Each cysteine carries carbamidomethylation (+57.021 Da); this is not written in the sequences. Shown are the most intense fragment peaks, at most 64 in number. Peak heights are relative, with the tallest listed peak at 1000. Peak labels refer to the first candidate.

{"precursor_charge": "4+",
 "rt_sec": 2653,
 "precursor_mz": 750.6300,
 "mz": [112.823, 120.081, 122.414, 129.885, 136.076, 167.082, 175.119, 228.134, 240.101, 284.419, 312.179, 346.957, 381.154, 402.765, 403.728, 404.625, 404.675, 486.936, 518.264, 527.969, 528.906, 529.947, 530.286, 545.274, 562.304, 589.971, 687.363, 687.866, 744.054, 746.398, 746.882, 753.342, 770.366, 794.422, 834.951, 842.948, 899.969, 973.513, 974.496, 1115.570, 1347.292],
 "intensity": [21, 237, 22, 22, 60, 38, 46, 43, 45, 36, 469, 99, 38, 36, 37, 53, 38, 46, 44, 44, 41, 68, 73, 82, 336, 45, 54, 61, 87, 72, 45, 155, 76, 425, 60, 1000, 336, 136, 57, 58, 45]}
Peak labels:
mz,ion
175.119,y1 +R
312.179,y2 +H
794.422,y14²⁺
529.947,y14³⁺
842.948,y15²⁺ +P
562.304,y15³⁺
899.969,y16²⁺ +N
973.513,y17²⁺ +F
228.134,b2 +LN
518.264,y9-H2O²⁺
753.342,b7-H2O
545.274,internal PSVFN
120.081,immonium F
530.286,y14³⁺+i
Interpretation: LNEQ(deam)EGVPSVFNPPPSRPLQVNTADHR [possible]; else LNEQEGVPSVFNPPPSRPLQVNTADHR selected as M+1 [unlikely]; else LNEQEGVPSVFN(deam)PPPSRPLQVNTADHR [unlikely]; else LN(deam)EQEGVPSVFNPPPSRPLQVNTADHR [unlikely]
Protein: FAS-associated factor 2 (FAF2, Q96CS3)
Position in protein: 51-77
Species: Homo sapiens

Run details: The sample was taken from Homo sapiens. Digestion enzyme: trypsin. The data were collected using HCD fragmentation.